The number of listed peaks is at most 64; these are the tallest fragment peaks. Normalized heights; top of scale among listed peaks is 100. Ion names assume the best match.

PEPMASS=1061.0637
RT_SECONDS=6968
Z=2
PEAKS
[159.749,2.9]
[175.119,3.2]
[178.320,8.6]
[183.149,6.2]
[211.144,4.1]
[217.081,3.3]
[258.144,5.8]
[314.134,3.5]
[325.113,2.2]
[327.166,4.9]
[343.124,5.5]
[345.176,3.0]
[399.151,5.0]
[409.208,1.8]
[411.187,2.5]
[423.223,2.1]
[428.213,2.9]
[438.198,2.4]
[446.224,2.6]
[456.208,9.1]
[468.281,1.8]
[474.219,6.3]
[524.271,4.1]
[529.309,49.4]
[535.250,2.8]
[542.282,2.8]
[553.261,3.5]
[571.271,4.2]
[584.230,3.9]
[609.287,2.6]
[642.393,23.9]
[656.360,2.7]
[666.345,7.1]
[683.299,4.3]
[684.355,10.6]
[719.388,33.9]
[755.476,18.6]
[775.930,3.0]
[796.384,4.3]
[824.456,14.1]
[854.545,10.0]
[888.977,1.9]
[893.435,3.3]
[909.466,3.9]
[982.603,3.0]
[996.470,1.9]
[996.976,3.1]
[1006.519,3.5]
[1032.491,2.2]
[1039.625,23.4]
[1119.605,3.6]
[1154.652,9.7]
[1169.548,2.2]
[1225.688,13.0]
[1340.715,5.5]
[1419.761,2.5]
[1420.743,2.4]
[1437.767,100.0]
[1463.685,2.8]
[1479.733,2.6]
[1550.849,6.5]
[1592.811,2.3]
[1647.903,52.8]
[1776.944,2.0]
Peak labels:
175.119  y1
529.309  y5
642.393  y6
755.476  y7
854.545  y8
982.603  y9
1039.625  y10
1154.652  y11
1225.688  y12
1340.715  y13
1437.767  y14
719.388  y14^2+
1550.849  y15
775.930  y15^2+
1647.903  y16
824.456  y16^2+
1776.944  y17
888.977  y17^2+
258.144  b3
345.176  b4
474.219  b5
571.271  b6
684.355  b7
1479.733  b15
1592.811  b16
1419.761  y14-H2O
1420.743  y14-NH3
327.166  b4-H2O
456.208  b5-H2O
553.261  b6-H2O
666.345  b7-H2O
446.224  a5
656.360  a7
183.149  int(PL-CO)
211.144  int(PL)
217.081  int(SE)
314.134  int(SEP)
399.151  int(PDAD)
423.223  int(PLPD)
584.230  int(PDADGQ)
609.287  int(PLPDAD)
Proposed peptides: {"SGLSEPLPDADGQVILPSAVR": "99%"}
Monoisotopic mass: 2120.1113 Da | Error: +0.7 ppm | Cleavages seen: 15 of 20

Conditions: Recorded for this sample: organism: Homo sapiens; method: Orbitrap Fusion Lumos, trypsin digest, EThcD. The protease here was trypsin. For these spectra the fragmentation method was HCD.